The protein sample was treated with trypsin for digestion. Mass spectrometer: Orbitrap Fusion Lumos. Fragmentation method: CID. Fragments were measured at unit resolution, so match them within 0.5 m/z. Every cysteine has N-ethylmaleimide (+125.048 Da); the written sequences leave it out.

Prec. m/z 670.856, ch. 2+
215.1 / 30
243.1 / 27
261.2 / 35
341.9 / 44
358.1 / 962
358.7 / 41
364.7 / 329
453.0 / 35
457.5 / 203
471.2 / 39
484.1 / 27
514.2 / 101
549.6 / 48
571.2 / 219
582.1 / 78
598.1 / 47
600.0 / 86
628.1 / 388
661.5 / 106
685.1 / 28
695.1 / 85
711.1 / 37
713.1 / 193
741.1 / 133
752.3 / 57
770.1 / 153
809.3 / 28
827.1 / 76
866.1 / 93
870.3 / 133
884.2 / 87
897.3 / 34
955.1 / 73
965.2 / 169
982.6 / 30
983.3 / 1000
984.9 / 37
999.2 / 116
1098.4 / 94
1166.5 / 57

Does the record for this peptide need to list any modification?
None to report.

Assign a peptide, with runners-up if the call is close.
EIVEEIGGGVPGGK
How sure: near certain
Other possibilities: none

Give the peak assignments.
a2 215.1
b3 341.9
y4 358.1
b4-H2O 453.0
b4 471.2
y6 514.2
y12++ 549.6
y7 571.2
b5-H2O 582.1
b5 600.0
y8 628.1
precursor-H2O++ 661.5
a6 685.1
b6-H2O 695.1
b6 713.1
y9 741.1
b7-H2O 752.3
b7 770.1
b8-H2O 809.3
b8 827.1
b9-H2O 866.1
y10 870.3
b9 884.2
b10-H2O 965.2
b10 983.3
y11 999.2
y12 1098.4
a13 1166.5

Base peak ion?
At m/z 983.3 the ion is b10, which denotes the first 10 residues (EIVEEIGGGV), charge 1+.

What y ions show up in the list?
y4, y6, y7, y8, y9, y10, y11 and y12.

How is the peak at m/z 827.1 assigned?
The ion at m/z 827.1 is b8, corresponding to the first 8 residues (EIVEEIGG), charge 1+.